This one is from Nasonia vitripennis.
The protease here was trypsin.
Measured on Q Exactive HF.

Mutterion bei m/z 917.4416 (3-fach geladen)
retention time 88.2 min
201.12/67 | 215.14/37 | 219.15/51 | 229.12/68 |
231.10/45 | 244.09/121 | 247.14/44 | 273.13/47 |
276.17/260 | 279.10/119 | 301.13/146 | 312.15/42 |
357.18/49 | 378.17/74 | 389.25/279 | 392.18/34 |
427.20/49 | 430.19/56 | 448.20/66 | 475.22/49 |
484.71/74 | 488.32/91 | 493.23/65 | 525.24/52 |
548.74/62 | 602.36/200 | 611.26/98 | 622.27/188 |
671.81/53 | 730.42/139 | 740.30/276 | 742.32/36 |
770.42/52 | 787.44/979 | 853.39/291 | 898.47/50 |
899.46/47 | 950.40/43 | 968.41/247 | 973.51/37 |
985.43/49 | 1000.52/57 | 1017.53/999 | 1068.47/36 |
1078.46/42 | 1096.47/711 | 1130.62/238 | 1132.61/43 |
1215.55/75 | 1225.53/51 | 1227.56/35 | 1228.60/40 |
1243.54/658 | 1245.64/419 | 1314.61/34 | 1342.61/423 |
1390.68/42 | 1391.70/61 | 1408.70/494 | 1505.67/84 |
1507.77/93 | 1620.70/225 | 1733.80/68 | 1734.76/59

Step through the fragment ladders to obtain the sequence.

For precursor m/z 917.4416 and charge 3+: neutral mass 2749.303 Da.

y series, read from the C-terminus, beginning at water plus a proton (19.018):
y2 276.17: +257.15 = possibly E + K, or R + T
y3 389.25: +113.08 = L/I
y4 488.32: +99.07 = V
y5 602.36: +114.04 = N
y6 730.42: +128.06 = Q
y7 787.44: +57.02 = G
y9 1017.53: +230.09 = possibly E + T, or M + V
y10 1130.62: +113.09 = L/I
y11 1245.64: +115.02 = D
y12 1408.70: +163.06 = Y
y13 1507.77: +99.07 = V
Delta (MH+ - last y): 1242.54 = an unread stretch

b ladder from the N-terminus, baseline proton = 1.007:
b2 301.13: +300.12 = possibly H + Y, or N + W
b3 448.20: +147.07 = F
b4 611.26: +163.06 = Y
b5 740.30: +129.04 = E
b6 853.39: +113.09 = L/I
b7 968.41: +115.02 = D
b8 1096.47: +128.06 = Q
b9 1243.54: +147.07 = F
b10 1342.61: +99.07 = V
b11 1505.67: +163.06 = Y
b12 1620.70: +115.03 = D

From these steps alone: {300.12}FYELDQFVYDL{230.09}GQNVL{257.15}. L is written for L/I.

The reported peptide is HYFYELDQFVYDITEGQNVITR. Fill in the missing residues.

The gap of 300.12 is HY, calculated 300.122.
The gap of 230.09 is TE, calculated 230.090.
The gap of 257.15 is TR, calculated 257.149.
Whole peptide: calculated 2749.302 Da, measured 2749.303.

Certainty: 0.99
Peak labels:
- 201.12: int. LD-CO
- 215.14: int. IT
- 219.15: int. FV-CO
- 229.12: int. LD
- 231.10: int. TE
- 244.09: int. DQ
- 247.14: int. FV
- 273.13: a2
- 276.17: y2
- 279.10: int. YD
- 301.13: b2
- 357.18: int. LDQ
- 378.17: int. VYD
- 389.25: y3
- 392.18: int. YDI
- 427.20: b6^2
- 430.19: b3-H2O
- 448.20: b3
- 484.71: b7^2
- 488.32: y4
- 493.23: int. YDIT
- 525.24: int. FVYD
- 548.74: b8^2
- 602.36: y5
- 611.26: b4
- 622.27: b9^2
- 671.81: b10^2
- 730.42: y6
- 740.30: b5
- 770.42: y7-NH3
- 787.44: y7
- 853.39: b6
- 898.47: y8-H2O
- 899.46: y8-NH3
- 950.40: b7-H2O
- 968.41: b7
- 1017.53: y9
- 1068.47: a8
- 1078.46: b8-H2O
- 1096.47: b8
- 1130.62: y10
- 1215.55: a9
- 1225.53: b9-H2O
- 1243.54: b9
- 1245.64: y11
- 1314.61: a10
- 1342.61: b10
- 1390.68: y12-H2O
- 1391.70: y12-H2O M+1
- 1408.70: y12
- 1505.67: b11
- 1507.77: y13
- 1620.70: b12